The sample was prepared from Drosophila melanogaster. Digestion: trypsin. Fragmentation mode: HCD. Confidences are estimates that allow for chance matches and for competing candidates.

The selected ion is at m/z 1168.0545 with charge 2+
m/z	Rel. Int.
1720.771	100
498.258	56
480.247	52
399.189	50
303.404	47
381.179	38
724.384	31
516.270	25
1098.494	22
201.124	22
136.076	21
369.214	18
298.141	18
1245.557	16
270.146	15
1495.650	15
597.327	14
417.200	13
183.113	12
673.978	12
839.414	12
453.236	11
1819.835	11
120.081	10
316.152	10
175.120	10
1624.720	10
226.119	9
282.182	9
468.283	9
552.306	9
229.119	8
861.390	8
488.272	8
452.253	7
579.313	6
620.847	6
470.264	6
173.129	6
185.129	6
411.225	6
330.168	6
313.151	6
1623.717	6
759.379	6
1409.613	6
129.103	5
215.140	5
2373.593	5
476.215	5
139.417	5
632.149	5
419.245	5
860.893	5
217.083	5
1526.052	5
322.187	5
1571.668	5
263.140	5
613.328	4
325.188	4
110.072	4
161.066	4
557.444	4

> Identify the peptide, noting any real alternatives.
ESVTVVPGASYFGSDDSFAMIR [near certain]

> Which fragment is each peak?
* 120.081 = imm(F)
* 136.076 = imm(Y)
* 173.129 = int. VT-CO
* 175.120 = y1+
* 183.113 = int. VT-H2O
* 201.124 = int. VT
* 217.083 = b2+
* 226.119 = int. PGA
* 298.141 = b3-H2O+
* 313.151 = int. PGAS
* 316.152 = b3+
* 325.188 = int. VPGA
* 399.189 = b4-H2O+
* 417.200 = b4+
* 419.245 = y3+
* 476.215 = int. PGASY
* 488.272 = a5+
* 498.258 = b5-H2O+
* 516.270 = b5+
* 597.327 = b6-H2O+
* 724.384 = y6+
* 839.414 = y7+
* 860.893 = y16++
* 861.390 = y16++ isotope
* 1098.494 = y10+
* 1245.557 = y11+
* 1495.650 = y13+
* 1623.717 = y15+
* 1624.720 = y15+ isotope
* 1720.771 = y16+
* 1819.835 = y17+

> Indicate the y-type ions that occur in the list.
y1, y3, y6, y7, y10, y11, y13, y15, y16 and y17.